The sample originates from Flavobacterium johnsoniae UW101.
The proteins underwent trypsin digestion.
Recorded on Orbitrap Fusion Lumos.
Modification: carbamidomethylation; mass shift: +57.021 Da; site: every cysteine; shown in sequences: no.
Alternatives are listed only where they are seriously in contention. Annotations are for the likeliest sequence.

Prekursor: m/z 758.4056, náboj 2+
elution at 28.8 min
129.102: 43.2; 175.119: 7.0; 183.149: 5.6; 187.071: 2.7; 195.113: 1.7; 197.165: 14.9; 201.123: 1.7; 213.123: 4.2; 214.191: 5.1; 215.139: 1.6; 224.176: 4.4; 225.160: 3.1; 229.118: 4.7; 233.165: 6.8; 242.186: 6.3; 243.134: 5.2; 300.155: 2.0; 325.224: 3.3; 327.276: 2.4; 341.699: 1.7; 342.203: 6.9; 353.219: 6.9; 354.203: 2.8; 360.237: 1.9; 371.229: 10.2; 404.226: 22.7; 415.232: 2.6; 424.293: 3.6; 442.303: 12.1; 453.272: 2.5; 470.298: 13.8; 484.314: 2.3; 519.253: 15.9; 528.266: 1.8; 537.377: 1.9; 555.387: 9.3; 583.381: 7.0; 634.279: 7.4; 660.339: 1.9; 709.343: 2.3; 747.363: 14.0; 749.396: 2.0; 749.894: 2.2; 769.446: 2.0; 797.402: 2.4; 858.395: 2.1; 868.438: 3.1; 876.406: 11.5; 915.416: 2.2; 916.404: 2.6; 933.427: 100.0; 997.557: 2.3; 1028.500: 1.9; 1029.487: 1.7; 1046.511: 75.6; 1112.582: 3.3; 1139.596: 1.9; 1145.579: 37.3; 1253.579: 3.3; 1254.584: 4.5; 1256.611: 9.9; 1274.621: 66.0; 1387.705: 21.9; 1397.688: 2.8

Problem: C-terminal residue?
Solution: R, arginine.

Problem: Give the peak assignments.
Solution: y1 175.119, y3 404.226, y4 519.253, y5 634.279, y6 747.363, y7 876.406, y8 933.427, y9 1046.511, y10 1145.579, y11 1274.621, y12 1387.705, b2 242.186, b3 371.229, b4 470.298, b5 583.381, b7 769.446, b9 997.557, b10 1112.582, y7-18 858.395, y8-18 915.416, y8-17 916.404, y9-18 1028.500, y9-17 1029.487, y11-18 1256.611, b2-18 224.176, b2-17 225.160, b3-18 353.219, b3-17 354.203, b4-17 453.272, a2 214.191, a4 442.303, a5 555.387, p-18^2 749.396, p-17^2 749.894, int. GE 187.071, int. EV-28 201.123, int. IE-28 215.139, int. EV 229.118, int. IE 243.134, int. IGE 300.155, int. IEV 342.203

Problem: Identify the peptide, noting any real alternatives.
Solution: KIEVIGEIDDTQR
How sure: very strong

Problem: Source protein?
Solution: OsmC family protein (Fjoh_3491, A5FE67), residues 92 to 104.

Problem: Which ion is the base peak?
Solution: m/z 933.427 is identified as y8, representing the last 8 residues (GEIDDTQR), charge 1+.

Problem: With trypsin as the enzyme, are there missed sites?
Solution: The peptide has 1, after K1.

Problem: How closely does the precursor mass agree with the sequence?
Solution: Calculation gives m/z 758.4043, hence an error of +1.7 ppm.